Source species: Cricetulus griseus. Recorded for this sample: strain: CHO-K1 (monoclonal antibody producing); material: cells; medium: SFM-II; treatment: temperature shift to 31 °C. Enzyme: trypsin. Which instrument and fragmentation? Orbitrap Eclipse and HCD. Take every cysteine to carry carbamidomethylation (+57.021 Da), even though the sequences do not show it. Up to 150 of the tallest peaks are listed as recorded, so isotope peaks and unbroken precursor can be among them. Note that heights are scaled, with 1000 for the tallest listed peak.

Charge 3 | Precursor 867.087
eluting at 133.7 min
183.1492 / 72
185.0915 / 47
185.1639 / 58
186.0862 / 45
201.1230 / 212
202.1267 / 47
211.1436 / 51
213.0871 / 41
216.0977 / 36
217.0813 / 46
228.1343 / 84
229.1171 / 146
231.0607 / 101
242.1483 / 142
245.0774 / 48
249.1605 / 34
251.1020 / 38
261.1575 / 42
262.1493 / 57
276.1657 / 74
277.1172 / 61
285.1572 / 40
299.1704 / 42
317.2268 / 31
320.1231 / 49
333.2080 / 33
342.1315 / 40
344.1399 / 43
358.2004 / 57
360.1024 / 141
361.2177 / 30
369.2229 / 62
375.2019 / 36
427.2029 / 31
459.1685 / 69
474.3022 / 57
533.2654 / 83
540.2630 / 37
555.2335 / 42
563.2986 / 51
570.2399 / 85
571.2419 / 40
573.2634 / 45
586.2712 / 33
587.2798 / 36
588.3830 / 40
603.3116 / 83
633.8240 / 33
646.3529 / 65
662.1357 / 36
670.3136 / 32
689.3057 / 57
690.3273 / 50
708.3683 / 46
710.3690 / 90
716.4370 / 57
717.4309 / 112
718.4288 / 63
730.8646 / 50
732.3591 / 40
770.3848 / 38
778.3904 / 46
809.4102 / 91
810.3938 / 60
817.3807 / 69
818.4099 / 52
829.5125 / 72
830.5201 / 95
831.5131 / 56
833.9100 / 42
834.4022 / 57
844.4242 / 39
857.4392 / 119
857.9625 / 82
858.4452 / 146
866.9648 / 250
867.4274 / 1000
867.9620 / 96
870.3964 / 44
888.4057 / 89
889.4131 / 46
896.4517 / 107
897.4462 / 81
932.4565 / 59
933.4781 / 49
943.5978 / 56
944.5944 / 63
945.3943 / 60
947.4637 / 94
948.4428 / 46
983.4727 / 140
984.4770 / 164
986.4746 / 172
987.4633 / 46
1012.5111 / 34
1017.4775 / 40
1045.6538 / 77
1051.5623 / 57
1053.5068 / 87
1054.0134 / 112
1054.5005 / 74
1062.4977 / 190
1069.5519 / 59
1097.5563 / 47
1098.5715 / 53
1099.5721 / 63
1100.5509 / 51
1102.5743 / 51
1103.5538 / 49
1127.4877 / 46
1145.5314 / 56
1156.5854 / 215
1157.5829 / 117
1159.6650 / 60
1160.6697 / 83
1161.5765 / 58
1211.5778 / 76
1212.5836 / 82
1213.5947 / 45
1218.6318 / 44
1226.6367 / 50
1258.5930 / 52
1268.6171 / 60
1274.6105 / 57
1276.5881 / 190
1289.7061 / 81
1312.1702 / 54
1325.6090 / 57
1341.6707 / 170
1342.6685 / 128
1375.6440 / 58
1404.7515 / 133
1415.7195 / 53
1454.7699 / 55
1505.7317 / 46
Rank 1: TVDSSQAQAWALGQGLEFFETSVK
Conf.: 99%
Competing matches: none in contention
Calculated mass: 2598.2602 Da | Bonds covered: 13 of 23 | Observed mass: 2598.239 Da
Ion assignments:
  201.1230 b2
  202.1267 b2 M+1
  242.1483 int ALG
  299.1704 int LGQ
  333.2080 y3
  563.2986 y5
  633.8240 y11-H2O++
  689.3057 b7
  710.3690 y6
  817.3807 b8
  857.4392 y7
  870.3964 b9-H2O
  888.4057 b9
  889.4131 b9 M+1
  947.4637 y17-NH3++
  986.4746 y8
  1099.5721 y9
  1127.4877 b11-H2O
  1145.5314 b11
  1156.5854 y10
  1157.5829 y10 M+1
  1258.5930 b12
  1341.6707 y12
  1342.6685 y12 M+1
  1454.7699 y13
Likely co-fragmented peptide: FEVNISELPDEIDISSYIEQTR/3 at m/z 866.42, with y2 276.1657, b2 277.1172, y4 533.2654, b5 603.3116, y5 646.3529, y6 809.4102, y7 896.4517, y8 983.4727